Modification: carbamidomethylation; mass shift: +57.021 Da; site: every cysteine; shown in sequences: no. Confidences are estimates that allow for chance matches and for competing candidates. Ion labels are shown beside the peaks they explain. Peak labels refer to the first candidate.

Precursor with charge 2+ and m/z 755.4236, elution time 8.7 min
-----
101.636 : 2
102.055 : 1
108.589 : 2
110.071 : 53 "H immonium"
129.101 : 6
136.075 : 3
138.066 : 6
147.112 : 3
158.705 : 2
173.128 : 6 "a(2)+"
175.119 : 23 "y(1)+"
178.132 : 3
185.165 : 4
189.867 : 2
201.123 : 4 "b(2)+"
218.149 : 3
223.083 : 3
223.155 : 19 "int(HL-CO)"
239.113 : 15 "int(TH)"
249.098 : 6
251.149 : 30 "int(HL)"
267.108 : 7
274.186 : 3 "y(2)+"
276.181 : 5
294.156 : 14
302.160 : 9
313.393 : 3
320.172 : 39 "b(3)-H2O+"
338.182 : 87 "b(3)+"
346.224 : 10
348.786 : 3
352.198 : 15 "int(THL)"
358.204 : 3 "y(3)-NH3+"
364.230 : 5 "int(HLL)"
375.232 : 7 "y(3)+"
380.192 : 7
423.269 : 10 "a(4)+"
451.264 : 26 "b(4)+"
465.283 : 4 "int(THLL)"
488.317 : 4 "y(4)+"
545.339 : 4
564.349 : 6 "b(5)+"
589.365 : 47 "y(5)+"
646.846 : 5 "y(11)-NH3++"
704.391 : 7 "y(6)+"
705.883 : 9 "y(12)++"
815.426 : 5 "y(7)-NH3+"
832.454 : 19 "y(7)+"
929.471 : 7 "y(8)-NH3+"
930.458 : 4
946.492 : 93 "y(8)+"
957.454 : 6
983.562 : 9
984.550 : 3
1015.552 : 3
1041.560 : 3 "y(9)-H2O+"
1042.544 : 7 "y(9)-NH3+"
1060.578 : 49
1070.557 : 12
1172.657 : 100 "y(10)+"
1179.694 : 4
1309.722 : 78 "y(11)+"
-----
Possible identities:
1) VTHLLNQDTLTVR [secure]
Molecular formula: C65H112N20O21
Precursor mass error: +1.0 ppm
Bonds covered: 12 of 12
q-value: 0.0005
Residues the ladder does not order: none

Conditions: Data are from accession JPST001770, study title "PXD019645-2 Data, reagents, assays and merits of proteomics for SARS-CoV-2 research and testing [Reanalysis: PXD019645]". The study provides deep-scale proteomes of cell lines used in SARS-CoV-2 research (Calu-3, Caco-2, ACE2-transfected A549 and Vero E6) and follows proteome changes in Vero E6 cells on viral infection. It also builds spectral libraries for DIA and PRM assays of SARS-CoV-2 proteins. Protease for the digest: trypsin. Instrument for these spectra: Orbitrap Fusion Lumos.